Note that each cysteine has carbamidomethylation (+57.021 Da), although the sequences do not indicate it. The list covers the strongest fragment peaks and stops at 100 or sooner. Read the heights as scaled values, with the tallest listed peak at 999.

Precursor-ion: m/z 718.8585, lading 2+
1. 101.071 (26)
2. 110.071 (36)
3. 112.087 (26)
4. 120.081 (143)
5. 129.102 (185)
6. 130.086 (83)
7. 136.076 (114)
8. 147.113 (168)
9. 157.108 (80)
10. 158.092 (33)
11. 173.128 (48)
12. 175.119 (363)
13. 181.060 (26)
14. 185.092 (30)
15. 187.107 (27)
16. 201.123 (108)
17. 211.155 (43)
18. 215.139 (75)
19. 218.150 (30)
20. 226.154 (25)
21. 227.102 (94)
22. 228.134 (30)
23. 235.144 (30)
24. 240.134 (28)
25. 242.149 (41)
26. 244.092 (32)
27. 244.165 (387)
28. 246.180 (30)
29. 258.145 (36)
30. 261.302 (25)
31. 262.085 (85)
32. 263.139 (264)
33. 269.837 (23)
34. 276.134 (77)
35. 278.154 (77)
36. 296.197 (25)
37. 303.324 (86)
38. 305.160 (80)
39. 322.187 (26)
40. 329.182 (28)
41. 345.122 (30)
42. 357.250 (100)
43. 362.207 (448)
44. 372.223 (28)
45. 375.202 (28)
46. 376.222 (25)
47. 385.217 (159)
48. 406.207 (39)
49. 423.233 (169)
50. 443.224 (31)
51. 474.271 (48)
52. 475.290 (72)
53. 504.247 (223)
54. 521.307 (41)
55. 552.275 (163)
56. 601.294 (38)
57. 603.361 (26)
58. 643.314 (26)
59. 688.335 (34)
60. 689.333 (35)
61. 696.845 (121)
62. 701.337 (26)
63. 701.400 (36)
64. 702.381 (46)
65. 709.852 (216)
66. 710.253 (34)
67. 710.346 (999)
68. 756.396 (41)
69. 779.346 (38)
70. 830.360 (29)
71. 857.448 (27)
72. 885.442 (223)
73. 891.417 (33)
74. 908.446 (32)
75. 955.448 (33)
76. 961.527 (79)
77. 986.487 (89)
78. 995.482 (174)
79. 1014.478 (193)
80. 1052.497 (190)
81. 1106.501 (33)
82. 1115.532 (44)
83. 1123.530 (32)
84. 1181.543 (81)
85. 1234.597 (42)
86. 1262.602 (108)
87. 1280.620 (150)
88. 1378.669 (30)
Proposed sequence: RVEGSNLEETFR
Certainty: 0.99
Elemental formula: C60H97N19O22
Monoisotopic mass: 1435.7056 Da
Mass error: -2.2 ppm
Bonds covered: 11 of 11
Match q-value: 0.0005
Order not shown by the fragments: none
Ions assigned: 112.087 (imm. R-NH3) | 120.081 (imm. F) | 157.108 (y1-H2O) | 158.092 (y1-NH3) | 175.119 (y1) | 228.134 (NL internal) | 305.160 (y2-NH3) | 322.187 (y2) | 385.217 (b3) | 406.207 (y3-NH3) | 423.233 (y3) | 443.224 (b8^2+) | 552.275 (y4) | 643.314 (b6) | 709.852 (prec-H2O^2+) | 710.346 (prec-NH3^2+) | 756.396 (b7) | 857.448 (a8) | 885.442 (b8) | 891.417 (y7-NH3) | 908.446 (y7) | 986.487 (a9) | 995.482 (y8) | 1014.478 (b9) | 1052.497 (y9) | 1115.532 (b10) | 1181.543 (y10) | 1234.597 (a11) | 1262.602 (b11) | 1280.620 (y11)

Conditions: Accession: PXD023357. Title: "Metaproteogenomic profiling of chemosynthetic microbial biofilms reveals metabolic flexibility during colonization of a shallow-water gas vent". Digestion of the proteins employed trypsin.